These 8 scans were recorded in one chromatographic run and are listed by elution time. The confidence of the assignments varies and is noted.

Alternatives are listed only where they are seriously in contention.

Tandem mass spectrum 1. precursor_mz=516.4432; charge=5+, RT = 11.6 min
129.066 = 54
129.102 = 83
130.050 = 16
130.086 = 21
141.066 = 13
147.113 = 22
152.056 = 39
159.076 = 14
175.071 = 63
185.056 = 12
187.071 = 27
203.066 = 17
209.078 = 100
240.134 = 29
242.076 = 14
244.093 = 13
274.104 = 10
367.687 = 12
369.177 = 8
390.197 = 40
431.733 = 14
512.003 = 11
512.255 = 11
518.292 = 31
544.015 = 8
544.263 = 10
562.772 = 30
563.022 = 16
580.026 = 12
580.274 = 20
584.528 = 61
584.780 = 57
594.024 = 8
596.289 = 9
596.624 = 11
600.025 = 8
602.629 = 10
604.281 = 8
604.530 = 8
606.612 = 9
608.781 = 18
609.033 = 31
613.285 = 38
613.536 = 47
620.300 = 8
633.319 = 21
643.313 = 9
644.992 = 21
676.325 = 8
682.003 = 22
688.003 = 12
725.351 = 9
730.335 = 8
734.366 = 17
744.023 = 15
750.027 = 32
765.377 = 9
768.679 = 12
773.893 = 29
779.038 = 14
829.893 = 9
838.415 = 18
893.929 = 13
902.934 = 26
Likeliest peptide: GADSGEEKEEGINREDKTDKGGEK
Posterior probability: 99%
Annotation: 147.11 y1; 390.20 y4; 518.29 y5; 633.32 y6; 734.37 y7; 367.69 y7 2+; 431.73 y8 2+; 773.89 y14 2+; 838.42 y15 2+; 902.93 y16 2+; 644.99 y17 3+; 688.00 y18 3+; 750.03 y20 3+; 779.04 y21 3+; 129.07 b2; 244.09 b3; 730.34 b20 3+; 129.10 y1-H2O; 130.09 y1-NH3; 765.38 y14-NH3 2+; 829.89 y15-NH3 2+; 893.93 y16-H2O 2+; 274.10 ADS internal

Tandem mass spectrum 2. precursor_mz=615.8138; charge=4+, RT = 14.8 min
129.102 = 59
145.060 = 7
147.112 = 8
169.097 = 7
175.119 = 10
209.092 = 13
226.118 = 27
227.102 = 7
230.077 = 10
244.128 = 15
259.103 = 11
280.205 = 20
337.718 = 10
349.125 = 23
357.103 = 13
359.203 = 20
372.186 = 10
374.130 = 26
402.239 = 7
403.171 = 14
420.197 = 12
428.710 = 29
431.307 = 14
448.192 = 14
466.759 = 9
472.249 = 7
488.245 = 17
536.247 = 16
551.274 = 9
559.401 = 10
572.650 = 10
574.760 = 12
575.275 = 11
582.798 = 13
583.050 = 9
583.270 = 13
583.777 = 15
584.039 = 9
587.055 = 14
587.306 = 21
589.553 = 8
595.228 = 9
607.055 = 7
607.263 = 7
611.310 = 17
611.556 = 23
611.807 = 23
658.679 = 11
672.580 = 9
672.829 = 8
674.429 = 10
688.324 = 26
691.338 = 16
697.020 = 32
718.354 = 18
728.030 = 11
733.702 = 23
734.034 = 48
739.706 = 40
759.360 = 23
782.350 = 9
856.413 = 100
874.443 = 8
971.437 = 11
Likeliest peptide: DKQDEEQRLKEEEEDKKRK
Posterior probability: 99%
Annotation: 147.11 y1; 431.31 y3; 559.40 y4; 280.21 y4 2+; 674.43 y5; 337.72 y5 2+; 402.24 y6 2+; 466.76 y7 2+; 572.65 y13 3+; 658.68 y15 3+; 697.02 y16 3+; 739.71 y17 3+; 587.06 y18 4+; 244.13 b2; 372.19 b3; 129.10 y1-H2O; 226.12 b2-H2O; 227.10 b2-NH3; 691.34 b11-H2O 2+; 611.31 precursor-H2O 4+; 611.56 precursor-NH3 4+; 587.31 y18 4+ 13C; 611.81 precursor-NH3 4+ 13C

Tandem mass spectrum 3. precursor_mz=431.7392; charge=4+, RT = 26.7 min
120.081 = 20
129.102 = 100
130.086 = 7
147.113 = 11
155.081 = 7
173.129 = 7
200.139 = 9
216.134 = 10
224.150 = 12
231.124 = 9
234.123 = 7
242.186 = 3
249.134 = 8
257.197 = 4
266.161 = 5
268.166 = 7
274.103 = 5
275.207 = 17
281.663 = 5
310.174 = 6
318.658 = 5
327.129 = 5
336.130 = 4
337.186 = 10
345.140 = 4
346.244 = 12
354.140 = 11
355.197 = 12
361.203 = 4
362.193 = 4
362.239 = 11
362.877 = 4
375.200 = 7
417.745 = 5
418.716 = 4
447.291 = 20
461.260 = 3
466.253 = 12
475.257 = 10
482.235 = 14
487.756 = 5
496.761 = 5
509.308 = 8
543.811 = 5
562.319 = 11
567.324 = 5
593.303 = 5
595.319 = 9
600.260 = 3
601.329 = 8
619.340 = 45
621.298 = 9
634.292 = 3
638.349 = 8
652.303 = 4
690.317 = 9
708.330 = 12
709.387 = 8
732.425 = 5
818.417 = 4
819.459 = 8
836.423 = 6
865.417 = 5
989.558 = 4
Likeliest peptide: [Carbamyl]-IKSEHPGLSIGDTAKK
Posterior probability: 99%
Annotation: 147.11 y1; 275.21 y2; 346.24 y3; 447.29 y4; 224.15 y4 2+; 562.32 y5; 281.66 y5 2+; 619.34 y6; 310.17 y6 2+; 732.43 y7; 819.46 y8; 989.56 y10; 543.81 y11 2+; 362.88 y11 3+; 496.76 b9 2+; 130.09 y1-NH3; 601.33 y6-H2O; 268.17 b2-NH3; 355.20 b3-NH3; 621.30 b5-NH3; 487.76 b9-H2O 2+; 129.10 a1; 257.20 a2; 155.08 PG internal; 200.14 AK internal; 216.13 KS internal; 274.10 GDT internal; 336.13 SEH-H2O internal; 345.14 GDTA internal; 354.14 SEH internal; 482.24 KSEH internal

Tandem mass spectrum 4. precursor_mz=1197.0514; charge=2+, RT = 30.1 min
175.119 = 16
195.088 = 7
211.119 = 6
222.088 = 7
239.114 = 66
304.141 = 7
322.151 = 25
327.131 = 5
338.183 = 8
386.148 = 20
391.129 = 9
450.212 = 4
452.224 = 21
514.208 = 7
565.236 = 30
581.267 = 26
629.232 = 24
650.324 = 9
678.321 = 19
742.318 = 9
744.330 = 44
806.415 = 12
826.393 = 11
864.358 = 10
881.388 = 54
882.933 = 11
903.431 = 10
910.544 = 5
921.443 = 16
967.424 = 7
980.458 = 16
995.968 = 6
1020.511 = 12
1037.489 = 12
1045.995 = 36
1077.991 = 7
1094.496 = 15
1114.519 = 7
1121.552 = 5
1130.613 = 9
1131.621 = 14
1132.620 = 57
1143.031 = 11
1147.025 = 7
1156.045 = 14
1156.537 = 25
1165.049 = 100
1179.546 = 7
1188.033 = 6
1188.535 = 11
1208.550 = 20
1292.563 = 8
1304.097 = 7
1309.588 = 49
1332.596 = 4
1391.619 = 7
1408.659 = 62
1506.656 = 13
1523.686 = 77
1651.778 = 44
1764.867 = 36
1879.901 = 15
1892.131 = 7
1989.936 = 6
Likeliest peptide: THM[Oxidation]QDLKDVTNNVHYENYR
Posterior probability: 99%
Annotation: 175.12 y1; 338.18 y2; 452.22 y3; 581.27 y4; 744.33 y5; 881.39 y6; 980.46 y7; 1094.50 y8; 1208.55 y9; 1309.59 y10; 1408.66 y11; 1523.69 y12; 1651.78 y13; 826.39 y13 2+; 1764.87 y14; 882.93 y14 2+; 1879.90 y15; 1077.99 y17 2+; 239.11 b2; 386.15 b3; 514.21 b4; 629.23 b5; 742.32 b6; 864.36 y6-NH3; 1292.56 y10-NH3; 1506.66 y12-NH3; 1989.94 y16-H2O; 995.97 y16-NH3 2+; 1046.00 y17-CH4SO 2+; 322.15 b3-CH4SO; 450.21 b4-CH4SO; 565.24 b5-CH4SO; 678.32 b6-CH4SO; 806.42 b7-CH4SO; 921.44 b8-CH4SO; 967.42 b8-H2O; 1020.51 b9-CH4SO; 1121.55 b10-CH4SO; 211.12 a2; 1165.05 precursor-CH4SO 2+; 1188.03 precursor-H2O 2+; 1188.54 precursor-NH3 2+; 391.13 M[Oxidation]QD internal

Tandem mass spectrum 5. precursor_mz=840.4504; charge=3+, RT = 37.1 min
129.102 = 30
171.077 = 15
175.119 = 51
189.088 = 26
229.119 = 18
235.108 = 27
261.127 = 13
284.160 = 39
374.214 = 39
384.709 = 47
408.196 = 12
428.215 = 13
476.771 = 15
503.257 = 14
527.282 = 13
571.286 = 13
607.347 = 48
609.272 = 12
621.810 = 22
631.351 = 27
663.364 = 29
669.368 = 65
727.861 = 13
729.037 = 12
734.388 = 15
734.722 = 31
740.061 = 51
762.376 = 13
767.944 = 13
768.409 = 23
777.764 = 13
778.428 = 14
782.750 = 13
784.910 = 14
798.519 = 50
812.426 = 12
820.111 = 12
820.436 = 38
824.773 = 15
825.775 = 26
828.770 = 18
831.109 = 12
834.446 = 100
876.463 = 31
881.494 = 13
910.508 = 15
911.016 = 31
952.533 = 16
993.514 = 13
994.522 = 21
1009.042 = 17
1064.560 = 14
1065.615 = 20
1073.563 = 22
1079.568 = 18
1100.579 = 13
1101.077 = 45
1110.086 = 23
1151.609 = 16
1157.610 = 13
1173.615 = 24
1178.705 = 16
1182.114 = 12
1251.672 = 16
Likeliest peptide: STLPDADREREAILAIHKEAQR
Posterior probability: 99%
Annotation: 175.12 y1; 374.21 y3; 503.26 y4; 631.35 y5; 768.41 y6; 384.71 y6 2+; 881.49 y7; 952.53 y8; 476.77 y8 2+; 1065.62 y9; 1178.71 y10; 767.94 y13 2+; 910.51 y15 2+; 740.06 y19 3+; 189.09 b2; 571.29 b10 2+; 727.86 b13 2+; 876.46 b16 2+; 1009.04 b18 2+; 1073.56 b19 2+; 1101.08 y19-NH3 2+; 1157.61 y20-NH3 2+; 171.08 b2-H2O; 284.16 b3-H2O; 1064.56 b19-H2O 2+; 1100.58 b20-NH3 2+; 834.45 precursor-H2O 3+; 911.02 y15 2+ 13C

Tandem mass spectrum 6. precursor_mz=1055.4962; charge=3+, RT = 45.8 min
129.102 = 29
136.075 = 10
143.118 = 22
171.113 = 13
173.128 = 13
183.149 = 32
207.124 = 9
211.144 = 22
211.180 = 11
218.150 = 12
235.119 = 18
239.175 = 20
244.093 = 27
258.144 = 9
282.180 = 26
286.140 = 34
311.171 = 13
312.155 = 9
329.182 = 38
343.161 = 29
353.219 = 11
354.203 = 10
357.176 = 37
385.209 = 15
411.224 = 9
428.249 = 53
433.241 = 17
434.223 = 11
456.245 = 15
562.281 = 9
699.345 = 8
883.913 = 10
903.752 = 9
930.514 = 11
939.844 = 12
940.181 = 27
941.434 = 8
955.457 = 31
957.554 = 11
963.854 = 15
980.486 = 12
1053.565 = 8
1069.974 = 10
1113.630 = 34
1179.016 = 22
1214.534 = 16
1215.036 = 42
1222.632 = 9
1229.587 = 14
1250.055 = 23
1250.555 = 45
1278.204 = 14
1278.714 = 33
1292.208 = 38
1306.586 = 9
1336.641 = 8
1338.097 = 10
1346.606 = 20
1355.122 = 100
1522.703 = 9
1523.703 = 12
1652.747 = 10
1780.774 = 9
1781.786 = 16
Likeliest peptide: VADGLPLAASMQEDEQSGRDLQQYQ[Deamidated]SQAK
Posterior probability: 50%
Could also be: VADGLPLAASMQEDEQSGRDLQQYQSQ[Deamidated]AK (25%); VADGLPLAASMQEDEQ[Deamidated]SGRDLQQYQSQAK (15%)
Same sequence; the site is what is uncertain.
Annotation (first sequence): 218.15 y2; 433.24 y4; 562.28 y5; 883.91 y15 2+; 941.43 y16 2+; 1069.97 y18 2+; 1179.02 y20 2+; 1214.53 y21 2+; 1250.06 y22 2+; 1306.59 y23 2+; 1355.12 y24 2+; 171.11 b2; 286.14 b3; 343.16 b4; 456.25 b5; 129.10 y1-H2O; 329.18 y3-NH3; 1346.61 y24-NH3 2+; 1781.79 b18-H2O; 143.12 a2; 258.14 a3; 428.25 a5; 244.09 ADG internal; 282.18 PLA internal; 353.22 PLAA internal; 357.18 DLQ internal; 136.08 Y immonium; 1215.04 y21 2+ 13C; 1250.56 y22 2+ 13C

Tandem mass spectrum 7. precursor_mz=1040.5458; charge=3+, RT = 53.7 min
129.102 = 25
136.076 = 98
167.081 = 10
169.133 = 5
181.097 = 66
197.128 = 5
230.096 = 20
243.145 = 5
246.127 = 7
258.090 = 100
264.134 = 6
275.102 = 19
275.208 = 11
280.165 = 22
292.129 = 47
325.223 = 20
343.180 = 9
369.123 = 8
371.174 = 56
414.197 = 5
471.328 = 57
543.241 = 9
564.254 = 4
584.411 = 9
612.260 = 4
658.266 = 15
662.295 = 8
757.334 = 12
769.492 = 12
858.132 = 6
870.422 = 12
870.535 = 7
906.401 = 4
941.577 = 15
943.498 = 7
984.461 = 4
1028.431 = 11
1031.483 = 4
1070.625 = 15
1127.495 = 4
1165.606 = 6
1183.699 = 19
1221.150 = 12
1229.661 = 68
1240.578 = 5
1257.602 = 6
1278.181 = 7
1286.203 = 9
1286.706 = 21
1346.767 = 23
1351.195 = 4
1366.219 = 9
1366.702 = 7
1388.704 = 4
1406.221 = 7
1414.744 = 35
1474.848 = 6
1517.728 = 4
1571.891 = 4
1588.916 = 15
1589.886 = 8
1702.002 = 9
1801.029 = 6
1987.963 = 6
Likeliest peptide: YQPC[Carbamidomethyl]LPSTQEDVINKYLEATGQLPVKK
Posterior probability: 99%
Annotation: 275.21 y2; 471.33 y4; 584.41 y5; 769.49 y7; 870.54 y8; 941.58 y9; 1070.63 y10; 1183.70 y11; 1346.77 y12; 1474.85 y13; 1588.92 y14; 1702.00 y15; 1229.66 y22 2+; 1286.20 y23 2+; 1366.22 y24 2+; 1414.74 y25 2+; 943.50 y25 3+; 292.13 b2; 662.30 b5; 129.10 y1-H2O; 1221.15 y22-NH3 2+; 1406.22 y25-NH3 2+; 275.10 b2-NH3; 371.17 b3-H2O; 264.13 a2; 169.13 PV-CO internal; 197.13 PV internal; 230.10 PC[Carbamidomethyl]-CO internal; 243.15 NK internal; 258.09 PC[Carbamidomethyl] internal; 325.22 PVK internal; 414.20 PSTQ internal; 543.24 PSTQE internal; 658.27 PSTQED internal; 136.08 Y immonium; 1286.71 y23 2+ 13C

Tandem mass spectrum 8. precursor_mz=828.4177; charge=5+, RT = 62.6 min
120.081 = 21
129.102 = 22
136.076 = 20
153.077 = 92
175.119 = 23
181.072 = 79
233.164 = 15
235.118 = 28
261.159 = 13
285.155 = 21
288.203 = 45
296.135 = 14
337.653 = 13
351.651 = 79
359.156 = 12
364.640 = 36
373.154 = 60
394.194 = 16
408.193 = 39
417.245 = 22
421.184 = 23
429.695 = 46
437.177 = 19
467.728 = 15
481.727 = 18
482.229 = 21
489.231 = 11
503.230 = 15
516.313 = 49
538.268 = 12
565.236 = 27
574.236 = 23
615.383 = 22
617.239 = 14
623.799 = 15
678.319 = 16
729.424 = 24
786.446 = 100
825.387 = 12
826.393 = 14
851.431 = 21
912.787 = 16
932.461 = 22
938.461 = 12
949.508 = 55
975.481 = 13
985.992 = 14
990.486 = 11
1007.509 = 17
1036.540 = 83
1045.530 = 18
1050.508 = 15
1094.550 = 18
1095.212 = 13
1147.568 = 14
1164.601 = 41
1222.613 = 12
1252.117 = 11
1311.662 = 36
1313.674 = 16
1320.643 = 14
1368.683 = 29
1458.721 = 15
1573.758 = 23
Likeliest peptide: [Carbamyl]-HPDSHQLFIGNLPHEVDKSELKDFFQSYGNVVELR
Posterior probability: 95%
Annotation: 175.12 y1; 288.20 y2; 417.25 y3; 516.31 y4; 615.38 y5; 729.42 y6; 786.45 y7; 949.51 y8; 1036.54 y9; 1164.60 y10; 1311.66 y11; 1573.76 y13; 851.43 y14 2+; 1368.68 y23 2+; 912.79 y23 3+; 1007.51 y26 3+; 181.07 b1; 617.24 b5; 373.15 b6 2+; 429.70 b7 2+; 503.23 b8 2+; 1147.57 y10-NH3; 364.64 b6-NH3 2+; 421.18 b7-NH3 2+; 153.08 a1; 233.16 LF-CO internal; 235.12 PH internal; 261.16 LF internal; 285.16 IGN internal; 437.18 PDSH internal; 538.27 KDFF internal; 565.24 PDSHQ internal; 678.32 PDSHQL internal; 120.08 F immonium; 136.08 Y immonium

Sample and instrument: The sample under study is from Homo sapiens. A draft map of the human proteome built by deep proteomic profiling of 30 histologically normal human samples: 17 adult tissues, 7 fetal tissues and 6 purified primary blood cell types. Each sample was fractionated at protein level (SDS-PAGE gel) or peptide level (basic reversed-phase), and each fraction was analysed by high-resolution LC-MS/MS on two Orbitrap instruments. Conditions of this sample: clinical group: histologically normal; time: fetal; material: testis; extract: basic reversed-phase peptide fractionation; method: basic reversed-phase fractionation, LTQ Orbitrap Elite; fraction: 19. Protease: trypsin. Fragmented using HCD.